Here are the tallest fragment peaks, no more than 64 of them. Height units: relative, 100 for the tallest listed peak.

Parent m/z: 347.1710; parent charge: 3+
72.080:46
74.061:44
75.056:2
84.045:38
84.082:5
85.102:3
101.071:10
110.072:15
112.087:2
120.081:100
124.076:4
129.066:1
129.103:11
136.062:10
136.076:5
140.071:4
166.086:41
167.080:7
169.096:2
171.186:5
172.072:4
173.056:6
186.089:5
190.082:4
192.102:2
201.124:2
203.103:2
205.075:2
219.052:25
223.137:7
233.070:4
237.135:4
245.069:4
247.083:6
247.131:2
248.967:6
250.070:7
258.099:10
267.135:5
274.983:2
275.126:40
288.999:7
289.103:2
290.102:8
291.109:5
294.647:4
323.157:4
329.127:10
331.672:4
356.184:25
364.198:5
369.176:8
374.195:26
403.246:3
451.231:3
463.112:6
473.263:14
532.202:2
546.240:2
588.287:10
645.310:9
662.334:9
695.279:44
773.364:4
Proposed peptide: HHVVDGQTF, very high
Modifications: none
Monoisotopic mass: 1038.4883 Da
Precursor mass error: +2.8 ppm
Share of listed intensity explained: 63%
Protein: Nuclear receptor subfamily 4 group A member 2 (NR4A2, P43354)
Protein positions: 210-218
Fragment assignments:
72.080:46 (Imm-V)
74.061:44 (Imm-T)
75.056:2 (?)
84.045:38 (Imm-Q-NH3)
84.082:5 (?)
85.102:3 (?)
101.071:10 (Imm-Q)
110.072:15 (Imm-H)
112.087:2 (?)
120.081:100 (Imm-F)
124.076:4 (?)
129.066:1 (?)
129.103:11 (?)
136.062:10 (?)
136.076:5 (?)
140.071:4 (?)
166.086:41 (y1)
167.080:7 (?)
169.096:2 (?)
171.186:5 (?)
172.072:4 (?)
173.056:6 (int(DG))
186.089:5 (int(GQ))
190.082:4 (?)
192.102:2 (?)
201.124:2 (?)
203.103:2 (?)
205.075:2 (?)
219.052:25 (?)
223.137:7 (?)
233.070:4 (?)
237.135:4 (b4^2)
245.069:4 (?)
247.083:6 (?)
247.131:2 (a2)
248.967:6 (?)
250.070:7 (?)
258.099:10 (?)
267.135:5 (y2)
274.983:2 (?)
275.126:40 (b2)
288.999:7 (?)
289.103:2 (?)
290.102:8 (?)
291.109:5 (?)
294.647:4 (b5^2)
323.157:4 (b6^2)
329.127:10 (?)
331.672:4 (?)
356.184:25 (b3-H2O)
364.198:5 (?)
369.176:8 (?)
374.195:26 (b3)
403.246:3 (?)
451.231:3 (int(HVVD))
463.112:6 (?)
473.263:14 (b4)
532.202:2 (?)
546.240:2 (?)
588.287:10 (b5)
645.310:9 (b6)
662.334:9 (?)
695.279:44 (?)
773.364:4 (b7)

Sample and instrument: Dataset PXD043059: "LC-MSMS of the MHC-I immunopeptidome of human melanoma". Organism of origin: Homo sapiens. Measurement was carried out with no protease digestion. The instrument was orbitrap.